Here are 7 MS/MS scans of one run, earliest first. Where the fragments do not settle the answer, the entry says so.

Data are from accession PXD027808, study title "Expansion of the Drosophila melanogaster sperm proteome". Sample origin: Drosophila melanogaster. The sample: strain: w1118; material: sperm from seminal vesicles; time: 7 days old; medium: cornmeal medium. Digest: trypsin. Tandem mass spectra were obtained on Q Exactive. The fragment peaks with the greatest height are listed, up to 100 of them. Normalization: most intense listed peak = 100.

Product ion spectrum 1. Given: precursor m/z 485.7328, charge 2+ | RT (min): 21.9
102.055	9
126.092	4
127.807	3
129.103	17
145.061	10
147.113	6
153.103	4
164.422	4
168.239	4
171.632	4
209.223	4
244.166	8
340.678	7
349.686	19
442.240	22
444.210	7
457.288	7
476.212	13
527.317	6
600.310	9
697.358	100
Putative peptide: SGEPGTP[+15.9949]GPR, 0.35
Peaks accounted for: y4 (442.240), y6 (600.310), y7 (697.358), b2 (145.061), y7-NH3 2+ (340.678), imm E (102.055)

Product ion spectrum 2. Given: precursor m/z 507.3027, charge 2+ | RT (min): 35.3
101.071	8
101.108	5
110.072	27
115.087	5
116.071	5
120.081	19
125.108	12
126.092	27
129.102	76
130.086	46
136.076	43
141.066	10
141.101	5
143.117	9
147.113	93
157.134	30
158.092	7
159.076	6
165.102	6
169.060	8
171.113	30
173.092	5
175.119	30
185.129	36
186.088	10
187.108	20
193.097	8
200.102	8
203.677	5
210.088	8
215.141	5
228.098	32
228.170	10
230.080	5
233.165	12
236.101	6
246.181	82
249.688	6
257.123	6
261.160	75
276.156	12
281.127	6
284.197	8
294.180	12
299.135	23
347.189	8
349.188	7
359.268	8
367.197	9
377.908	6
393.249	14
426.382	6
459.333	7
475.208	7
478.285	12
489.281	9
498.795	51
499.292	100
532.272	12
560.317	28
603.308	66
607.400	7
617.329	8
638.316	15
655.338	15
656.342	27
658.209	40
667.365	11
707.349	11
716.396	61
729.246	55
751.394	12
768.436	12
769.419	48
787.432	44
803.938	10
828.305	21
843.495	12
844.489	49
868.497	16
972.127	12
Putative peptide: [+42.0106]-KGQAEVLVK, 0.85
Intensity explained: 28%
Order not fixed by the main ion series: G2-V6
Peaks accounted for: y1 (147.113), y2 (246.181), y3 (359.268), y8 (843.495), b1 (171.113), b6 (655.338), b7 (768.436), y1-H2O (129.102), y1-NH3 (130.086), y2-H2O (228.170), b6-NH3 (638.316), b7-NH3 (751.394), a1 (143.117), parent-NH3 2+ (498.795), int GQA (257.123), imm Q (101.071), imm K (101.108)

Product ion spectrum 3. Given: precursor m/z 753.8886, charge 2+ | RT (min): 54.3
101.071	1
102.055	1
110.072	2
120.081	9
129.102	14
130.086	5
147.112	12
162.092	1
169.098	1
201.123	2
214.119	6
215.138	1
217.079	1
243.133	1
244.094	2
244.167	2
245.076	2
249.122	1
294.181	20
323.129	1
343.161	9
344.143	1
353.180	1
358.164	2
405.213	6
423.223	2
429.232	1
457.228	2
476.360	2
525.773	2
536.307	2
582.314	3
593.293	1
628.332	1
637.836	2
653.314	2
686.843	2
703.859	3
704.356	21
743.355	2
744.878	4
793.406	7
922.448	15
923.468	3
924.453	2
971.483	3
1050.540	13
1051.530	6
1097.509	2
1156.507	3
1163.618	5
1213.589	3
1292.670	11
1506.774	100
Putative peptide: VN[+0.9840]ELKEEQLEFK, 0.85
Intensity explained: 51%
Order not fixed by the main ion series: E7-Q8
Peaks accounted for: y1 (147.112), y2 (294.181), y3 (423.223), y4 (536.307), y6 (793.406), y7 (922.448), y8 (1050.540), y8 2+ (525.773), y9 (1163.618), y9 2+ (582.314), y10 (1292.670), y11 2+ (704.356), b3 (344.143), b4 (457.228), b10 (1213.589), y1-H2O (129.102), y1-NH3 (130.086), y3-H2O (405.213), y10-H2O 2+ (637.836), a4 (429.232), parent-H2O 2+ (744.878), int EL-CO (215.138), int N[+0.9840]E-CO (217.079), int EL (243.133), int N[+0.9840]E (245.076), imm Q (101.071), imm E (102.055), imm F (120.081)

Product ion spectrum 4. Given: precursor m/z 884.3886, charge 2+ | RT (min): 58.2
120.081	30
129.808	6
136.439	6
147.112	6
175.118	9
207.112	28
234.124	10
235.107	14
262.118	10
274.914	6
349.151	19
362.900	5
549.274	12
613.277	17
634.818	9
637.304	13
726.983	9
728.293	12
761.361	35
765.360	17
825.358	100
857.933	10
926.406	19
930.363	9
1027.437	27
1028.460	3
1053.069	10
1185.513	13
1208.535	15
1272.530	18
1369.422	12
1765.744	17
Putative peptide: SFNFSSATTPN[+0.9840]M[+15.9949]YQR, 0.98
Intensity explained: 64%
Order not fixed by the main ion series: S1-F2, S6-A7, M12-Q14
Peaks accounted for: y1 (175.118), y4 (613.277), y5 (728.293), y6 (825.358), y7 (926.406), y8 (1027.437), y10 (1185.513), y11 (1272.530), b2 (235.107), b3 (349.151), y4-CH4SO (549.274), a2 (207.112), int FN-CO (234.124), int FN (262.118), imm F (120.081)

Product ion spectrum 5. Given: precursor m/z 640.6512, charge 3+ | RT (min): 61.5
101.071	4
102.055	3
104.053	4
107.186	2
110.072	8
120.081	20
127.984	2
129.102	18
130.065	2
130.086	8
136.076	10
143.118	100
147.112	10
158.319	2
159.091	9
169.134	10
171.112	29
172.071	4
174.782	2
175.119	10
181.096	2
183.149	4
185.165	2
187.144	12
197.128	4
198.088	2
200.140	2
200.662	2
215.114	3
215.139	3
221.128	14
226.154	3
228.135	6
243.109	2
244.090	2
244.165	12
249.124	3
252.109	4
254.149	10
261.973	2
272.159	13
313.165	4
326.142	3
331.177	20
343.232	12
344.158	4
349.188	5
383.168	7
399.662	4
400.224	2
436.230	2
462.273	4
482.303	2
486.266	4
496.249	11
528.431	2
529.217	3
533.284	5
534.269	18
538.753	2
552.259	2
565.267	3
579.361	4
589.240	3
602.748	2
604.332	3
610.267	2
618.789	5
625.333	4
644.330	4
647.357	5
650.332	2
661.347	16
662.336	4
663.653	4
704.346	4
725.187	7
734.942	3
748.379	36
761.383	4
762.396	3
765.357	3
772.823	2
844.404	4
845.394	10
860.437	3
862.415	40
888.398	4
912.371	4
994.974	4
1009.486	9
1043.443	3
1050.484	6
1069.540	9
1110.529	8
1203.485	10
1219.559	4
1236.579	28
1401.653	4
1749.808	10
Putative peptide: AVGGGATGIWSNSHYIW[+15.9949]K, 0.90
Intensity explained: 43%
Order not fixed by the main ion series: A1-V2, G4-I9, S11-S13
Peaks accounted for: y1 (147.112), y2 (349.188), y3 (462.273), y4 (625.333), y4 2+ (313.165), y5 (762.396), y8 (1050.484), y9 (1236.579), y9 2+ (618.789), y16 (1749.808), b2 (171.112), b3 (228.135), y1-H2O (129.102), y1-NH3 (130.086), y2-H2O (331.177), y9-NH3 (1219.559), b7-H2O (496.249), a2 (143.118), a3 (200.140), int GGG (172.071), int GGGA (243.109), int TGI-H2O (254.149), int TGI (272.159), imm H (110.072), imm Y (136.076), imm W (159.091)

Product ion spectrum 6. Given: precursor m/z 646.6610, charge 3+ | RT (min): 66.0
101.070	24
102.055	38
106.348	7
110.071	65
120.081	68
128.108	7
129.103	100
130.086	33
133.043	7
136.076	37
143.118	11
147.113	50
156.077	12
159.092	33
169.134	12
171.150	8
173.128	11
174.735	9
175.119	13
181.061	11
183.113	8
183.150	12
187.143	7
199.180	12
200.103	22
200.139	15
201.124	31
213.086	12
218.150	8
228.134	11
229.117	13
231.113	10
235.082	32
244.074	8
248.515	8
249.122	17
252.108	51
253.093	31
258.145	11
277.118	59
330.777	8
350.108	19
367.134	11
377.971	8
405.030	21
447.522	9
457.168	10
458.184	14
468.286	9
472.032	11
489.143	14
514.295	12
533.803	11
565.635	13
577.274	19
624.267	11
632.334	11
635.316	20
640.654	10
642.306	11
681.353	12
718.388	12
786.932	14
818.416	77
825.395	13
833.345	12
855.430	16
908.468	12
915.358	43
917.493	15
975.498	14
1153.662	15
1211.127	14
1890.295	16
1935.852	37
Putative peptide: NHDPIKEWVTEEQLAK at M+1, 0.90
Intensity explained: 42%
Order not fixed by the main ion series: N1-H2, P4-I5, K6-W8, T10-L14
Peaks accounted for: y1 (147.113), y2 (218.150), y7 (818.416), y8 (917.493), b2 (252.108), b3 (367.134), b5 (577.274), y1-H2O (129.103), y1-NH3 (130.086), y2-H2O (200.139), y2-NH3 (201.124), b2-NH3 (235.082), b3-NH3 (350.108), parent-NH3 3+ (640.654), imm Q (101.070), imm E (102.055), imm H (110.071), imm W (159.092)

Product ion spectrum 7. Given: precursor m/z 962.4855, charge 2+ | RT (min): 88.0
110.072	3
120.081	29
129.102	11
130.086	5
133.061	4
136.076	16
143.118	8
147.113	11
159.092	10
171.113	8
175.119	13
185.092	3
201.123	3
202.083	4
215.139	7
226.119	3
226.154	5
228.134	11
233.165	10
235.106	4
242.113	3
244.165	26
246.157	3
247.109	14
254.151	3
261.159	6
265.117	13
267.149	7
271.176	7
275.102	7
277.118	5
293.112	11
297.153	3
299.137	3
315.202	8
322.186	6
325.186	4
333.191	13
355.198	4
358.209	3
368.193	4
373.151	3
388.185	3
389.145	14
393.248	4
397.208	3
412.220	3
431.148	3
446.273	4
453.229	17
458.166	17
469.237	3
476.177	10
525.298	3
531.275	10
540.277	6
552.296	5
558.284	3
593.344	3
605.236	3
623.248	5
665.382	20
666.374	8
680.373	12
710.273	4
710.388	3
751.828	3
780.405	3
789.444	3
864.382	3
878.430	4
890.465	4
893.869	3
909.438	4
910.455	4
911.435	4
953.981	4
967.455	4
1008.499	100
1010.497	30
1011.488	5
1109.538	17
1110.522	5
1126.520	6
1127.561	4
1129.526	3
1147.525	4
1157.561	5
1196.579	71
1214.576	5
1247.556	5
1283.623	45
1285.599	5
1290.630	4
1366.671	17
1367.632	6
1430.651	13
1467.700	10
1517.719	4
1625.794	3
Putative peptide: GLGASATGLWTNN[+0.9840]SFLWK, 0.60 or GLGASATGLWTN[+0.9840]NSFLWK, 0.40
Same sequence; the site is what is uncertain.
Peaks accounted for for the first candidate: y1 (147.113), y2 (333.191), y3 (446.273), y4 (593.344), y5 (680.373), y7 (909.438), y8 (1010.497), y9 (1196.579), y11 (1366.671), y12 (1467.700), y14 (1625.794), b2 (171.113), b3 (228.134), b7 (558.284), y1-H2O (129.102), y1-NH3 (130.086), b5-H2O (368.193), b7-H2O (540.277), b9-H2O (710.388), a2 (143.118), parent-NH3 2+ (953.981), imm F (120.081), imm W (159.092)